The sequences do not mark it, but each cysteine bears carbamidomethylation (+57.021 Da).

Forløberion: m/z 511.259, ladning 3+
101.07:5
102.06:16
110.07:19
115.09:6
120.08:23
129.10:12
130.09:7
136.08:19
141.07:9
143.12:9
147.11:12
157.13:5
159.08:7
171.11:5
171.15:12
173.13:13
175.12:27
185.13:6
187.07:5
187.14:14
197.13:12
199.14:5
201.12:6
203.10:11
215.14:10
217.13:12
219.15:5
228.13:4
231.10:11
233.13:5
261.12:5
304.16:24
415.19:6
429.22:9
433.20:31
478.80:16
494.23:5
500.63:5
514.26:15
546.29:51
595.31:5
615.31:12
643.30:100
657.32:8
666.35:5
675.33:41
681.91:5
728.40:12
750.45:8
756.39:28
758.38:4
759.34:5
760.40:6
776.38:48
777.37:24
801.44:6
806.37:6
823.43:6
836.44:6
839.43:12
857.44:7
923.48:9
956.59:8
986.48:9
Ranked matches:
1) LRDEEITELEER (99%)
PTMs: none; Calculated monoisotopic mass: 1530.7526 Da; Share of listed intensity explained: 60%; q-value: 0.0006; Source protein: Tumor necrosis factor receptor type 1-associated DEATH domain protein (TRADD, A0A8V0ZU42); Organism: Gallus gallus; Observed mass: 1530.755 Da; Order not shown by the fragments: L1-E4
Interpreted peaks:
- immonium E, 102.06
- y1, 175.12
- internal IT-CO, 187.14
- internal IT-H2O, 197.13
- internal TE-CO, 203.10
- internal IT, 215.14
- internal TE, 231.10
- y2, 304.16
- y3-H2O, 415.19
- b7^2, 429.22
- y3, 433.20
- b4, 514.26
- y4, 546.29
- a5, 615.31
- b5, 643.30
- y5-H2O, 657.32
- y5, 675.33
- a6, 728.40
- b6, 756.39
- y6-H2O, 758.38
- y6, 776.38
- b7-H2O, 839.43
- b7, 857.44
- b8, 986.48

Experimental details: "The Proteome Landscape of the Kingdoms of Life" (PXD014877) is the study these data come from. The digest was prepared with trypsin. Instrument used: Q Exactive. Fragmentation used: HCD.